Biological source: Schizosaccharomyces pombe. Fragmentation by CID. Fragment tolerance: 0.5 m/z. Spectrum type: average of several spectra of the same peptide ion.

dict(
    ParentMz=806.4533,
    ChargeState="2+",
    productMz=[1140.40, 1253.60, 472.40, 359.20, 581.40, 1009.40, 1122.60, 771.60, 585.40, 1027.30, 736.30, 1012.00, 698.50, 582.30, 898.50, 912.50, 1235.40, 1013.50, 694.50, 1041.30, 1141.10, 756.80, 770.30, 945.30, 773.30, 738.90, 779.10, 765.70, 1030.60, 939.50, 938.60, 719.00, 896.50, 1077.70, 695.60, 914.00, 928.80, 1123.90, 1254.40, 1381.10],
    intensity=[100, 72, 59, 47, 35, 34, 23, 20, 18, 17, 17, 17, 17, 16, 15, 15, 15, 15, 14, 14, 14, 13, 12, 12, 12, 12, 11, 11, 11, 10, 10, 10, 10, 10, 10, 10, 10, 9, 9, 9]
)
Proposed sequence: GVVWEETIILLPDK 90%
Chemical formula: C76H122N16O22
Monoisotopic mass: 1610.8920 Da
Intensity explained: 53%
Bond coverage: 5 of 13
Protein: ATP-dependent RNA helicase mtr4 (mtr4, O14232)
Residues: 322-335
Protein's organism: Schizosaccharomyces pombe
Order taken from the database: G1-E6, T7-I8, P12-K14
Fragment matches: 359.20 [y3], 472.40 [y4], 585.40 [y5], 698.50 [y6], 912.50 [y8], 1027.30 [b9], 1140.40 [b10], 1253.60 [b11], 896.50 [b8-18], 1009.40 [b9-18], 1122.60 [b10-18], 1254.40 [b11 13C]